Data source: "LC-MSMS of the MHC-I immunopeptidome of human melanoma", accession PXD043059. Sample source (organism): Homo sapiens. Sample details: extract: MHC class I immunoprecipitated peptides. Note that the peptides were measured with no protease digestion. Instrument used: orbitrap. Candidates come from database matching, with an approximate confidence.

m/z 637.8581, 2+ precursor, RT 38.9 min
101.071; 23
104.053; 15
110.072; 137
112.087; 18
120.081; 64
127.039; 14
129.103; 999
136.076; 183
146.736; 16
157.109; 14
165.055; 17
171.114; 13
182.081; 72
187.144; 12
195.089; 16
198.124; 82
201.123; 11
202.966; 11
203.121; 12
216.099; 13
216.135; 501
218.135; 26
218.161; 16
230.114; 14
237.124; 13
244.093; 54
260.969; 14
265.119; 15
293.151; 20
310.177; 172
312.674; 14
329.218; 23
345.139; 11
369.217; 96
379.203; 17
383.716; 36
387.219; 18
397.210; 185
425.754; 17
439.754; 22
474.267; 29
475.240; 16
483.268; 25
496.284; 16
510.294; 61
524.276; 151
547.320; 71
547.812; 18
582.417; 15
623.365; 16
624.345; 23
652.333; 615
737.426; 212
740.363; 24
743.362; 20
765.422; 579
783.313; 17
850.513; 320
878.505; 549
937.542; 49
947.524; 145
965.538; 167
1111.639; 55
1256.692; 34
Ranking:
* RVMHQIISKY	99%
Elemental formula: C57H95N17O14S
Monoisotopic mass: 1273.6965 Da
Precursor mass error: +4.0 ppm
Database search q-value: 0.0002
Neutral mass: 1273.702 Da
Order taken from the database: R1-M3
Peak assignments: 182.081 -> y1 +Y | 310.177 -> y2 +K | 397.210 -> y3 +S | 510.294 -> y4 +I | 387.219 -> b3 +RVM | 524.276 -> b4 +H | 652.333 -> b5 +Q | 765.422 -> b6 +I | 878.505 -> b7 +I | 439.754 -> b7^2 | 965.538 -> b8 +S | 483.268 -> b8^2 | 547.320 -> b9^2 +K | 293.151 -> y2-NH3 | 379.203 -> y3-H2O | 947.524 -> b8-H2O | 474.267 -> b8-H2O^2 | 496.284 -> a4 | 624.345 -> a5 | 737.426 -> a6 | 850.513 -> a7 | 937.542 -> a8 | 198.124 -> SK-H2O internal | 201.123 -> IS internal | 216.135 -> SK internal | 329.218 -> ISK internal | 101.071 -> imm(Q) | 104.053 -> imm(M) | 110.072 -> imm(H) | 112.087 -> imm(R-NH3) | 136.076 -> imm(Y)